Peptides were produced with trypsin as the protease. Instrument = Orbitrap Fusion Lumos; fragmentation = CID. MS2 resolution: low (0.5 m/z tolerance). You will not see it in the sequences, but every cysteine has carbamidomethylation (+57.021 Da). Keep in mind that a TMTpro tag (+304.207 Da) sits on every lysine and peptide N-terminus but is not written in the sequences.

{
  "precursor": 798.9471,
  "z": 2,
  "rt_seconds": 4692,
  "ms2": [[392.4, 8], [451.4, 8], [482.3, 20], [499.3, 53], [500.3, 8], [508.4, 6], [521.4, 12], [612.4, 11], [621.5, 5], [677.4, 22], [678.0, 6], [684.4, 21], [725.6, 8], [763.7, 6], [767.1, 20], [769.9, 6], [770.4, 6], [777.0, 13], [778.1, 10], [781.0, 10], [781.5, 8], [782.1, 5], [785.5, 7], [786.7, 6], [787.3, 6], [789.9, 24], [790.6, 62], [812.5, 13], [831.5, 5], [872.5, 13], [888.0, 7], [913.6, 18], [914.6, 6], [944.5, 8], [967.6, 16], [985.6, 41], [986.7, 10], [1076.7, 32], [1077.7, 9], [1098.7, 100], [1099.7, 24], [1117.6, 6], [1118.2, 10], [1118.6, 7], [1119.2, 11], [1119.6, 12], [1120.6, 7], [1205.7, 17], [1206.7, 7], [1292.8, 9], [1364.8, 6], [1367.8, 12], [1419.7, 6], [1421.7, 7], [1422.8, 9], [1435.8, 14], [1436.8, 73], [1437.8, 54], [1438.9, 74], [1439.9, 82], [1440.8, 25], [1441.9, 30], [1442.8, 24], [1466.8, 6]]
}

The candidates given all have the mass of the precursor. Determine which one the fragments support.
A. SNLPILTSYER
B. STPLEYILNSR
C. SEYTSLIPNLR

Candidate C: SEYTSLIPNLR.

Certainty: secure, 99%
Labelled peaks: {"y4": 499.3, "y5": 612.4, "y6": 725.6, "y7": 812.5, "y8": 913.6, "y9": 1076.7, "y10": 1205.7, "b1": 392.4, "b2": 521.4, "b3": 684.4, "b4": 785.5, "b5": 872.5, "b6": 985.6, "b7": 1098.7, "b10": 1422.8, "y4-NH3": 482.3, "b6-H2O": 967.6, "b9-NH3": 1292.8, "precursor-H2O++": 789.9, "y4 isotope": 500.3, "y8 isotope": 914.6, "b6 isotope": 986.7, "y9 isotope": 1077.7, "b7 isotope": 1099.7, "y10 isotope": 1206.7}